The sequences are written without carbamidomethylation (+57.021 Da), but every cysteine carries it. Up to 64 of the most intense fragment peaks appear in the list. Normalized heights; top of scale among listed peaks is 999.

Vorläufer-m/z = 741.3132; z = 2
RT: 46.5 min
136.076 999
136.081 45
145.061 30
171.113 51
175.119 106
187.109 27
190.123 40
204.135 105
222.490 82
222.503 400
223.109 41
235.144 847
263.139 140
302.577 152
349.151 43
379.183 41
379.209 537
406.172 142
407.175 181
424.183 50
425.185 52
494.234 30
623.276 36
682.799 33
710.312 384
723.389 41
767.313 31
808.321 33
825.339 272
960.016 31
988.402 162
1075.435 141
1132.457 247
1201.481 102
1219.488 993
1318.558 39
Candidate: YVSGSYDSEDGFR [99%]
Chemical formula: C64H88N16O25 | Theoretical neutral mass: 1480.6107 Da | Precursor error: +0.8 ppm | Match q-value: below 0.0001 | Protein: Glucose-6-phosphate 1-dehydrogenase (KK1_040205, A0A151R7L1) | Position in protein: 113-125 | Precursor neutral mass: 1480.612 Da
Annotated peaks: 175.119: y1 | 379.209: y3 | 494.234: y4 | 623.276: y5 | 710.312: y6 | 825.339: y7 | 1075.435: y9 | 1132.457: y10 | 1219.488: y11 | 1318.558: y12 | 263.139: b2 | 1201.481: y11-H2O | 235.144: a2 | 145.061: int(SG) | 187.109: int(VS) | 136.076: immonium Y

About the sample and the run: Sample from Cajanus cajan. Leaf protein extraction, FASP digestion with trypsin, C18 stage-tip cleanup, LC-MS/MS on Q Exactive HF. Conditions of this sample: material: leaf. Protein digestion was performed with trypsin. Source instrument: Q Exactive HF.